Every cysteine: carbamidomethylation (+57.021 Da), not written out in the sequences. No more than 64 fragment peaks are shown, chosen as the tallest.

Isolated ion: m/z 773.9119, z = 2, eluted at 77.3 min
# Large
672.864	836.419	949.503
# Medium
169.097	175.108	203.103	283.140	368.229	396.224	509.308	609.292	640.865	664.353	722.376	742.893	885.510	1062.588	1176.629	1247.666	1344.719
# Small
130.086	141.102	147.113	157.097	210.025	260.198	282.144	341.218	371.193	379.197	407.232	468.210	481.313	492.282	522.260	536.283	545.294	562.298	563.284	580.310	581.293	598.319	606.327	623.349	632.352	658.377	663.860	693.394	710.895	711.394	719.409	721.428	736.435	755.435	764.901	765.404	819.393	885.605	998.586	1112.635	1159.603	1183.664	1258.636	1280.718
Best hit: TTPANLLNISDM[Oxidation]LK
Match confidence: near certain, 99%
Not ruled out: none
Chemical formula: C66H115N17O23S | Monoisotopic mass: 1545.8072 Da | Precursor error: +1.3 ppm | Explained intensity: 88% | Bonds covered: 12 of 13 | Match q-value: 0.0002 | Protein match: Large ribosomal subunit protein uL4 (rplD, Q3ZZM3) | Precursor neutral mass: 1545.809 Da | Residues the ladder does not order: none
Fragment annotation:
mz,ion
130.086,y1-NH3+
141.102,int. PA-CO
147.113,y1+
169.097,int. PA
175.108,a2+
203.103,b2+
260.198,y2+
282.144,b3-H2O+
283.140,int. PAN
341.218,int. NLL
371.193,b4+
396.224,int. PANL
407.232,y3+
468.210,b5-NH3+
509.308,int. PANLL
522.260,y4+
545.294,y5-CH4SO+
580.310,b6-H2O+
581.293,b6-NH3+
598.319,b6+
609.292,y5+
623.349,int. PANLLN
640.865,y12-CH4SO++
658.377,y6-CH4SO+
663.860,y12-H2O++
664.353,y12-NH3++
672.864,y12++
693.394,b7-H2O+
722.376,y6+
764.901,p-H2O++
765.404,p-NH3++
819.393,y7-NH3+
836.419,y7+
885.510,y8-CH4SO+
949.503,y8+
998.586,y9-CH4SO+
1062.588,y9+
1112.635,y10-CH4SO+
1159.603,y10-NH3+
1176.629,y10+
1183.664,y11-CH4SO+
1247.666,y11+
1280.718,y12-CH4SO+
1344.719,y12+

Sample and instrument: The sample was taken from Dehalococcoides mccartyi CBDB1. Sample details: strain: CBDB1; material: cells; medium: carbonate-buffered synthetic medium with acetate, hydrogen and 1,2,3-trichlorobenzene. Peptides were produced with trypsin as the protease.